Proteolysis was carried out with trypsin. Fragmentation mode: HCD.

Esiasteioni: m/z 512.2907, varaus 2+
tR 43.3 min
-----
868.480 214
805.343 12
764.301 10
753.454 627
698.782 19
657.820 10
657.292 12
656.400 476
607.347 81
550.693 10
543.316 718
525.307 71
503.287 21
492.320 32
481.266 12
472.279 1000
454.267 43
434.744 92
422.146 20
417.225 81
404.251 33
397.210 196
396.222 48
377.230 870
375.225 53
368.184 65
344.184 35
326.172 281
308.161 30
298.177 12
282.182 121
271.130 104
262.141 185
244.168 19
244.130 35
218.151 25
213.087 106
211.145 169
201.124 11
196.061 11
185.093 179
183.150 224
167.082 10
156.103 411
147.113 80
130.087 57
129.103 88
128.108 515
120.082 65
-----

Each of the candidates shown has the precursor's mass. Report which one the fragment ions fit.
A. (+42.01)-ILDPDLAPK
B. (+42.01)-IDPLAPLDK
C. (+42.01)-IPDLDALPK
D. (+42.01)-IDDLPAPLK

Answer: B
Matched b and y fragment ions: 7 for A, 14 for B, 9 for C and 7 for D.

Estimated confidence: 99%
Assignments: y1 at 147.11, y2 at 262.14, y3 at 375.23, y4 at 472.28, y5 at 543.32, y6 at 656.40, y7 at 753.45, y7 2+ at 377.23, y8 at 868.48, y8 2+ at 434.74, b1 at 156.10, b2 at 271.13, b3 at 368.18, b4 at 481.27, y1-H2O at 129.10, y1-NH3 at 130.09, y2-H2O at 244.13, y4-H2O at 454.27, y5-H2O at 525.31, a1 at 128.11, parent-H2O 2+ at 503.29, internal PL-CO at 183.15, internal DP-CO at 185.09, internal PL at 211.15, internal DP at 213.09, internal PLA at 282.18, internal DPL at 326.17, internal DPLA at 397.21, internal PLAPL at 492.32, internal PLAPLD at 607.35